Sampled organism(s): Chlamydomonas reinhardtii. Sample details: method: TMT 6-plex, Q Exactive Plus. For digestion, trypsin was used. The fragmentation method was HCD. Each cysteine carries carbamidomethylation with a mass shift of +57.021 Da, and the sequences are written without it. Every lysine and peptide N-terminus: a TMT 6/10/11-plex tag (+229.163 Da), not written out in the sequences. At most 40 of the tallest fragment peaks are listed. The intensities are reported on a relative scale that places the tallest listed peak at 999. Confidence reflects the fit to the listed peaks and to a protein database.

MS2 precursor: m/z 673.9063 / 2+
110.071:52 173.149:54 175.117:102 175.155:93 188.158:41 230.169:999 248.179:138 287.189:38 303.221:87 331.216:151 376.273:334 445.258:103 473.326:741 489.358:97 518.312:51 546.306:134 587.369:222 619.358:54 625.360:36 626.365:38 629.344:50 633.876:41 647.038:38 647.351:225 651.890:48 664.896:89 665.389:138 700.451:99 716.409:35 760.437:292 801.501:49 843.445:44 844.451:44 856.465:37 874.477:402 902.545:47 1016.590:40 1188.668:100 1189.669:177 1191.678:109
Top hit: TNTTLNPK - 0.99
Modified residues: only the fixed ones
Formula: C53[13C]8H105N13[15N]2O18
Mass error: +0.7 ppm
Intensity explained: 77%
Backbone bonds with an ion: 7 of 7
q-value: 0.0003
Source protein: RIB72 protein (CHLRE_02g091700v5, Q8LKK4)
Organism: Chlamydomonas reinhardtii
Precursor neutral mass: 1345.798 Da
Labelled peaks: y1+ 376.273, y2+ 473.326, y3+ 587.369, y4+ 700.451, y5+ 801.501, y6+ 902.545, y7+ 1016.590, b1+ 331.216, b2+ 445.258, b3+ 546.306, b4+ 647.351, b5+ 760.437, b6+ 874.477, b4-H2O+ 629.344, b6-H2O+ 856.465, a1+ 303.221, a3+ 518.312, a4+ 619.358, p-H2O++ 664.896, p-NH3++ 665.389, cleaved tag 230.169